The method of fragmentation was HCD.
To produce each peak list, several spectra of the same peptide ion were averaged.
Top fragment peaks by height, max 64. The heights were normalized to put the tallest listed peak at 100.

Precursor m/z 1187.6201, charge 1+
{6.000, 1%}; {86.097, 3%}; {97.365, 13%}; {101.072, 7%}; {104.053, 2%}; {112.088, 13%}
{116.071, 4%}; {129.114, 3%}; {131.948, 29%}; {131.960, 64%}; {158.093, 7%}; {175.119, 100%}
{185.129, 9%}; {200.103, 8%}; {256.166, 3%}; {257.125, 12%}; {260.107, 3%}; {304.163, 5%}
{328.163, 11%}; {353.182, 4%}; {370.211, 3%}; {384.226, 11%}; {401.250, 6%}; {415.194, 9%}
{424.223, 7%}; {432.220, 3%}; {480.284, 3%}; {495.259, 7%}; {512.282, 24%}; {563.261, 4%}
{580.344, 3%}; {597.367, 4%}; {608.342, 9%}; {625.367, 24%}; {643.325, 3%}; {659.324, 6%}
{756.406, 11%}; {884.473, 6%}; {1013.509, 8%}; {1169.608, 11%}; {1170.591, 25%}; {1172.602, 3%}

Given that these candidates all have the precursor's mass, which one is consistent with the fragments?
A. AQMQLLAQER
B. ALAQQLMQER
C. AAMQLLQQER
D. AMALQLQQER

Option B.

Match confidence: 0.99
Fragment matches:
m/z 175.12: y1
m/z 304.16: y2
m/z 432.22: y3
m/z 563.26: y4
m/z 185.13: b2
m/z 256.17: b3
m/z 384.23: b4
m/z 512.28: b5
m/z 625.37: b6
m/z 756.41: b7
m/z 884.47: b8
m/z 1013.51: b9
m/z 659.32: y5-NH3
m/z 495.26: b5-NH3
m/z 608.34: b6-NH3
m/z 597.37: a6
m/z 1169.61: p-H2O
m/z 1170.59: p-NH3
m/z 200.10: internal AQ
m/z 257.13: internal QQ
m/z 260.11: internal MQ
m/z 328.16: internal AQQ
m/z 370.21: internal QQL
m/z 86.10: L/I immonium
m/z 101.07: Q immonium
m/z 104.05: M immonium
m/z 112.09: R-NH3 immonium
m/z 129.11: R immonium